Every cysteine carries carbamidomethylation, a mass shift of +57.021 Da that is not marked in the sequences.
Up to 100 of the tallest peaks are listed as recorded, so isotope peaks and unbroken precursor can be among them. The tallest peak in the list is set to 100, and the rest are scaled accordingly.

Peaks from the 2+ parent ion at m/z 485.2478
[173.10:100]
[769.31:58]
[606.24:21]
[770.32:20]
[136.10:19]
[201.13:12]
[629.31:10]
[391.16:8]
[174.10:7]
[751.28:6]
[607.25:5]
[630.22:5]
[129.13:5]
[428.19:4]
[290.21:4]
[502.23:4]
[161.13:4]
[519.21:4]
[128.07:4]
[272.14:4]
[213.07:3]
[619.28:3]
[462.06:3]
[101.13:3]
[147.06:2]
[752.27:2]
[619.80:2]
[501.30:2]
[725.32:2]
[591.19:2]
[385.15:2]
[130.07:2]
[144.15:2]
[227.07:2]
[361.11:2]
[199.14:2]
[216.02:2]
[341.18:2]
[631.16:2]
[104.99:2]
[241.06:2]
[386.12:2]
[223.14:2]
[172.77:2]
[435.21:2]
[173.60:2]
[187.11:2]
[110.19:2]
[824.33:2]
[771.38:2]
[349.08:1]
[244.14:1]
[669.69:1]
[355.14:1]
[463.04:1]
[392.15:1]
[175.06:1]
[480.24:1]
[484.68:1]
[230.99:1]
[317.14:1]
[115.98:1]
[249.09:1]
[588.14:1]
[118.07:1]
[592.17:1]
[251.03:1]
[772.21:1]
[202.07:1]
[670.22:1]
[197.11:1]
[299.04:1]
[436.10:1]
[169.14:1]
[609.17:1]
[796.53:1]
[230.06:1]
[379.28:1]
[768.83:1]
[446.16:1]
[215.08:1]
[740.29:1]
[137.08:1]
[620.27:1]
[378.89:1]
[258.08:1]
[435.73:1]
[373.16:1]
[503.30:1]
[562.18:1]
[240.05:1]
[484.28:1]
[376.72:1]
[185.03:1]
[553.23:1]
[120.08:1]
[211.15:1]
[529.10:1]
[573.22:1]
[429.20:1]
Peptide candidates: {"SIYSQTE[Methyl]K": "90%"}
Calculated monoisotopic mass: 968.4815 Da | Precursor error: -0.4 ppm | Explained intensity: 66% | Species: Homo sapiens | Precursor neutral mass: 968.481 Da | Order not shown by the fragments: S1-I2
Peaks accounted for: y1 = 147.06, y2 = 290.21, y3 = 391.16, y4 = 519.21, y5 = 606.24, y6 = 769.31, y6^2+ = 385.15, b2 = 201.13, y1-H2O = 129.13, y2-H2O = 272.14, y4-H2O = 501.30, y4-NH3 = 502.23, y6-H2O = 751.28, a2 = 173.10, Y immonium = 136.10, y3 isotope = 392.15, y4-NH3 isotope = 503.30, y5 isotope = 607.25, y6 isotope = 770.32

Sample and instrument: The sample is from Homo sapiens. Protease for the digest: trypsin. Fragments were measured at unit resolution, so match them within 0.5 m/z.